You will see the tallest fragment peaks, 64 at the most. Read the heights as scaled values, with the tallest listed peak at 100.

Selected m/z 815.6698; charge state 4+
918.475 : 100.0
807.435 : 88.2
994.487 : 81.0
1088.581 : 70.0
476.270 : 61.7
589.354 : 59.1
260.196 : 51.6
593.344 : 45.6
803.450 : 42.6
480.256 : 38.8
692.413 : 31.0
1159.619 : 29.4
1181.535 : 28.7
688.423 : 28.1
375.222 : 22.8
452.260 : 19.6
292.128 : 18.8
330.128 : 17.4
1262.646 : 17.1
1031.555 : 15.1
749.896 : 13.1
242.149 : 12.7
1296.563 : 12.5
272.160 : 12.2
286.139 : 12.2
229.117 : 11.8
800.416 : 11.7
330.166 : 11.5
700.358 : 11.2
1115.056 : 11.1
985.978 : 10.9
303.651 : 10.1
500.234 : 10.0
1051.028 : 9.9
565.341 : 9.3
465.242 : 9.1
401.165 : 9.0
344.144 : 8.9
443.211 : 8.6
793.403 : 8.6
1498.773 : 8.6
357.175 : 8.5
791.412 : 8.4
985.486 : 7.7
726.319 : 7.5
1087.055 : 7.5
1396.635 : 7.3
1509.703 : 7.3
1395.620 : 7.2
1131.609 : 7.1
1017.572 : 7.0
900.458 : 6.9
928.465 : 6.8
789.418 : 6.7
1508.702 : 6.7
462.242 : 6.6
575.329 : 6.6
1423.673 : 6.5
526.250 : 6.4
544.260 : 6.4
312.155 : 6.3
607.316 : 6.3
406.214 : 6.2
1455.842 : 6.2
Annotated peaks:
| m/z | ion |
|---|---|
| 260.196 | y2 +LK |
| 375.222 | y3 +D |
| 476.270 | y4 +T |
| 589.354 | y5 +I |
| 688.423 | y6 +V |
| 803.450 | y7 +D |
| 918.475 | y8 +D |
| 1031.555 | y9 +L |
| 1088.581 | y10 +G |
| 1159.619 | y11 +A |
| 272.160 | b3 +SIA |
| 480.256 | b5 +AH |
| 593.344 | b6 +L |
| 692.413 | b7 +V |
| 807.435 | b8 +D |
| 1017.572 | b10 +PL |
| 1131.609 | b11 +N |
| 1262.646 | b12 +M |
| 700.358 | b13^2+ +H |
| 1498.773 | b14 +V |
| 749.896 | b14^2+ |
| 800.416 | b15^2+ +T |
| 994.487 | b18^2+ +WSD |
| 1051.028 | b19^2+ +I |
| 1115.056 | b21^2+ +AG |
| 900.458 | y8-H2O |
| 462.242 | b5-H2O |
| 575.329 | b6-H2O |
| 789.418 | b8-H2O |
| 791.412 | b15-H2O^2+ |
| 928.465 | b17-NH3^2+ |
| 985.486 | b18-H2O^2+ |
| 985.978 | b18-NH3^2+ |
| 452.260 | a5 |
| 565.341 | a6 |
| 229.117 | internal DI |
| 242.149 | internal IAG |
| 286.139 | internal GLD |
| 312.155 | internal VDP |
| 330.128 | internal DDV |
| 330.166 | internal ITD |
| 344.144 | internal LDD |
| 357.175 | internal DIAG |
| 401.165 | internal GLDD |
| 443.211 | internal LDDV |
| 465.242 | internal HLVD |
Potential peptides:
#1 SIAAHLVDPLNMHVTWSDIAGLDDVITDLK [99%]
Chemical formula: C145H231N37O46S; Theoretical neutral mass: 3258.6595 Da; Error: -2.9 ppm; Intensity explained: 86%; Cleavages seen: 22 of 29; Protein match: Outer mitochondrial transmembrane helix translocase (ATAD1, Q8NBU5); Protein positions: 75-104; Termini: one end was not made by the enzyme

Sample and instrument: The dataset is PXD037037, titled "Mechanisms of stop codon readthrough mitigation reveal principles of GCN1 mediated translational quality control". Species listed for the study: Caenorhabditis elegans and Homo sapiens. Proteins were digested with trypsin. Fragmentation: HCD; instrument: Q Exactive HF.